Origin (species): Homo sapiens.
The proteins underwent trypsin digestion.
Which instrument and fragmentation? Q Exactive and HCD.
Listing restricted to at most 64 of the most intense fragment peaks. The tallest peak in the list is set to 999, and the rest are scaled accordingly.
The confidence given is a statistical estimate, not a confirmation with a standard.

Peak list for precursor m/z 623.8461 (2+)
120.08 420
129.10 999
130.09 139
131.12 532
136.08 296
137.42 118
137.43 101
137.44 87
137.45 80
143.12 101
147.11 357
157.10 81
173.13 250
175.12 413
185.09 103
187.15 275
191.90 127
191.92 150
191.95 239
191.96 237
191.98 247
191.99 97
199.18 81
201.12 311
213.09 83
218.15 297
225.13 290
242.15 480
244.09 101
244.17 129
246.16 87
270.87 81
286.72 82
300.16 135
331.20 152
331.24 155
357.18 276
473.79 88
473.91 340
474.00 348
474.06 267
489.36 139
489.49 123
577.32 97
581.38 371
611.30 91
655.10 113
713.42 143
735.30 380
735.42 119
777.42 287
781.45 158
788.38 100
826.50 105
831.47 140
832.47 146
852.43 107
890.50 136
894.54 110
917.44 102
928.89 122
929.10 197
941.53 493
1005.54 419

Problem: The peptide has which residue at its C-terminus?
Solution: It is lysine (K).

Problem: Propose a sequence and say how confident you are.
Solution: LQDLGM[Oxidation]ELLAK
Confidence in the match: 99%

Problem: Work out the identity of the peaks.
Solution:
y1	147.11
y2	218.15
y3	331.24
y7	777.42
y8	890.50
y9	1005.54
b2	242.15
b3	357.18
y1-H2O	129.10
y1-NH3	130.09
y2-NH3	201.12
y7-CH4SO	713.42
y8-CH4SO	826.50
y9-CH4SO	941.53
b2-NH3	225.13

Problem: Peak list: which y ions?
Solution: y1, y2, y3, y7, y8 and y9.

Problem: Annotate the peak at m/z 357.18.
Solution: m/z 357.18: b3, the first 3 residues (LQD), charge 1+.

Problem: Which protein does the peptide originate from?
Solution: E3 ubiquitin-protein ligase TRIM37 (TRIM37, O94972), residues 732 to 742.

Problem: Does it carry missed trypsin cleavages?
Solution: Missed sites: 0.